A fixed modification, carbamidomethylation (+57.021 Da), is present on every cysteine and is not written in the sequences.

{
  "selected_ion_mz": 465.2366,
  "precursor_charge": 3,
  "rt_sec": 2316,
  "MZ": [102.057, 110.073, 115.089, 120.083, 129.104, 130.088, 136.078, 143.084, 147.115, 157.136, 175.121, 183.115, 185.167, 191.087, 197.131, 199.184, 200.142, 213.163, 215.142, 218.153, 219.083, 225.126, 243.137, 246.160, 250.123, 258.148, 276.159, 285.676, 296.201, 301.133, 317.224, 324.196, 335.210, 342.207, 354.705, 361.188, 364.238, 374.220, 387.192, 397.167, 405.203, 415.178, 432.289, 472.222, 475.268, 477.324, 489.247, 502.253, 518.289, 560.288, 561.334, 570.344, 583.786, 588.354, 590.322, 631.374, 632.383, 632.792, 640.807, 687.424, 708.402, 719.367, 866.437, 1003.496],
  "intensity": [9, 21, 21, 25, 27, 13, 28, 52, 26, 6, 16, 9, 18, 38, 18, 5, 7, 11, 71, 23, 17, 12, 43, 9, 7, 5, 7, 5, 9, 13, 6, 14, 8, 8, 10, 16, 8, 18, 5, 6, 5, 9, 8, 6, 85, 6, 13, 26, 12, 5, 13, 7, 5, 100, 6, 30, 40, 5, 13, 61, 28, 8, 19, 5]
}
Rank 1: LNYHFEDSAVAK, probability 99%
Monoisotopic mass: 1392.6674 Da | Matched intensity: 23% | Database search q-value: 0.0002 | Source protein: Phage protein (RAK27_12045, A0AAW9K823) | Location: 27-38 | Precursor neutral mass: 1392.688 Da
Assignments: y1 147.115, y2 218.153, y3 317.224, y6 590.322, y7 719.367, y8 866.437, y9 1003.496, y9 2+ 502.253, y10 2+ 583.786, y11 2+ 640.807, y1-H2O 129.104, y1-NH3 130.088, a2 200.142, E immonium 102.057, H immonium 110.073, F immonium 120.083, Y immonium 136.078

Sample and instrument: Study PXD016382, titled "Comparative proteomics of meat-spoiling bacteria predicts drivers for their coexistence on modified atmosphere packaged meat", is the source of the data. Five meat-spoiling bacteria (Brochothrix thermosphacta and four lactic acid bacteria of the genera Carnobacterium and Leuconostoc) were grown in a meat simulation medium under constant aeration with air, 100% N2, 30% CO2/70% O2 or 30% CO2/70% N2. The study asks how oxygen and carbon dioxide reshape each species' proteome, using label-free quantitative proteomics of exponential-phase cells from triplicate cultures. The digest was prepared with trypsin. How were the spectra acquired? On Q Exactive HF-X, using HCD.